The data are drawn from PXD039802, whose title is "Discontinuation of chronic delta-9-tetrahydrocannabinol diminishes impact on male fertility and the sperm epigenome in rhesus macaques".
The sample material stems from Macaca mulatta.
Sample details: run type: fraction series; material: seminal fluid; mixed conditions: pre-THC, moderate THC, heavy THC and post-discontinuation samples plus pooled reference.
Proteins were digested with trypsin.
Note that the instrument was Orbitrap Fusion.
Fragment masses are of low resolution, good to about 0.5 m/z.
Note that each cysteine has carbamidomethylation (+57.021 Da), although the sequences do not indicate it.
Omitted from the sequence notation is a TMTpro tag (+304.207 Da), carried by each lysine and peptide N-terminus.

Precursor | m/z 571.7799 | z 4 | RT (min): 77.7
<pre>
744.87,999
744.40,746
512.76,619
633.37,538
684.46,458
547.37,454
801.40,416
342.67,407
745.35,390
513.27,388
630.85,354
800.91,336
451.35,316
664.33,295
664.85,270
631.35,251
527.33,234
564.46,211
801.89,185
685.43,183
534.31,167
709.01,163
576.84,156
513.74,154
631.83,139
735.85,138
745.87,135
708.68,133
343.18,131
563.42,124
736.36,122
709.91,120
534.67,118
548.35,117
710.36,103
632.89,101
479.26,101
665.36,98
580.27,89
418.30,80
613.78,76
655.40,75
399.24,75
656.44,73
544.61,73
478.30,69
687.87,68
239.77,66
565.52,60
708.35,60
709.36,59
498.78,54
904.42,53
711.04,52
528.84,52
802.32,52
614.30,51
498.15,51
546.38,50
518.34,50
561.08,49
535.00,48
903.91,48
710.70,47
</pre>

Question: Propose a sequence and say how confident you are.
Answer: IEHICTSDNWMDRFR
Estimated confidence: 99%

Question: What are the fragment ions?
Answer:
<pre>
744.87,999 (unknown)
744.40,746 (y11++)
512.76,619 (y7++)
633.37,538 (unknown)
684.46,458 (b3+)
547.37,454 (b2+)
801.40,416 (unknown)
342.67,407 (unknown)
745.35,390 (unknown)
513.27,388 (unknown)
630.85,354 (b8++)
800.91,336 (y12++)
451.35,316 (unknown)
664.33,295 (y10++)
664.85,270 (unknown)
631.35,251 (unknown)
527.33,234 (unknown)
564.46,211 (b7-H2O++)
801.89,185 (unknown)
685.43,183 (b3+ isotope)
534.31,167 (y12+++)
709.01,163 (unknown)
576.84,156 (unknown)
513.74,154 (unknown)
631.83,139 (unknown)
735.85,138 (unknown)
745.87,135 (unknown)
708.68,133 (unknown)
343.18,131 (unknown)
563.42,124 (unknown)
736.36,122 (unknown)
709.91,120 (unknown)
534.67,118 (unknown)
548.35,117 (b2+ isotope)
710.36,103 (unknown)
632.89,101 (unknown)
479.26,101 (b5++)
665.36,98 (unknown)
580.27,89 (y13+++)
418.30,80 (b1+)
613.78,76 (y9++)
655.40,75 (unknown)
399.24,75 (b4++)
656.44,73 (unknown)
544.61,73 (unknown)
478.30,69 (y3+)
687.87,68 (b9++)
239.77,66 (y3++)
565.52,60 (unknown)
708.35,60 (unknown)
709.36,59 (unknown)
498.78,54 (unknown)
904.42,53 (unknown)
711.04,52 (unknown)
528.84,52 (unknown)
802.32,52 (unknown)
614.30,51 (unknown)
498.15,51 (unknown)
546.38,50 (unknown)
518.34,50 (unknown)
561.08,49 (unknown)
535.00,48 (unknown)
903.91,48 (b12++)
710.70,47 (unknown)
</pre>

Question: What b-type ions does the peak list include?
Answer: b1, b2, b3, b4, b5, b8, b9 and b12.

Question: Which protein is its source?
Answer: Epididymal protein 3B (EDDM3B, F7G6N7), residues 76 to 90; number of other genes with the same peptide: 1.

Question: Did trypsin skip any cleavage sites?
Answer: 1; cleavage was missed after R13.